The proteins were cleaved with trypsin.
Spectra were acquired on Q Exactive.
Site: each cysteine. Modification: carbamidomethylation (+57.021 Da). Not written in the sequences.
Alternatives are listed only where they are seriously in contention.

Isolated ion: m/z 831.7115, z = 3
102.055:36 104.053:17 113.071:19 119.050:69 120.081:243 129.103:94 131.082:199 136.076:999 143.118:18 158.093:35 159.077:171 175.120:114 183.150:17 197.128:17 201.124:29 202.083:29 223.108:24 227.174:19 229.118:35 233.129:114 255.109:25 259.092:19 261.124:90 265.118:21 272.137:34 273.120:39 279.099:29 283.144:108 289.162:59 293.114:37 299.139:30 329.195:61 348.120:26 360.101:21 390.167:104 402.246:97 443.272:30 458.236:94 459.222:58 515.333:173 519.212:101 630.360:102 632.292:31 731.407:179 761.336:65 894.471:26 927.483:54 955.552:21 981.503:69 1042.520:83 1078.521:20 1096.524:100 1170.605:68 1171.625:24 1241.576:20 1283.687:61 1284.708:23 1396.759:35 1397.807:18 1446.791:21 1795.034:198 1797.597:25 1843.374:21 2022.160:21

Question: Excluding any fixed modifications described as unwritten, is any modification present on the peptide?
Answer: None to report.

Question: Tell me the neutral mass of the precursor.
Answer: 2492.113 Da, i.e. (m/z − 1.00728) × 3.

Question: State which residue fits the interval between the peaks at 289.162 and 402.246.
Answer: Gap of 113.084 observed, consistent with residue mass 113.084 for leucine or isoleucine (L/I).

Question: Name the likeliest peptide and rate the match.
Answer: FYPYEELEYYDSYTDILNR
Probability correct: 0.99

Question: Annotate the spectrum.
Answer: 175.120 y1; 289.162 y2; 402.246 y3; 515.333 y4; 630.360 y5; 731.407 y6; 894.471 y7; 981.503 y8; 1096.524 y9; 158.093 y1-NH3; 272.137 y2-NH3; 1078.521 y9-H2O; 1241.576 y10-H2O; 283.144 a2; 201.124 internal DI-CO; 227.174 internal IL; 229.118 internal DI; 233.129 internal YP-CO; 259.092 internal EE; 261.124 internal YP; 265.118 internal YT; 279.099 internal YD; 293.114 internal YE; 390.167 internal PYE; 519.212 internal PYEE; 632.292 internal PYEEL; 761.336 internal PYEELE; 102.055 imm(E); 120.081 imm(F); 136.076 imm(Y)

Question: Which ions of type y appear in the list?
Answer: y1, y2, y3, y4, y5, y6, y7, y8 and y9.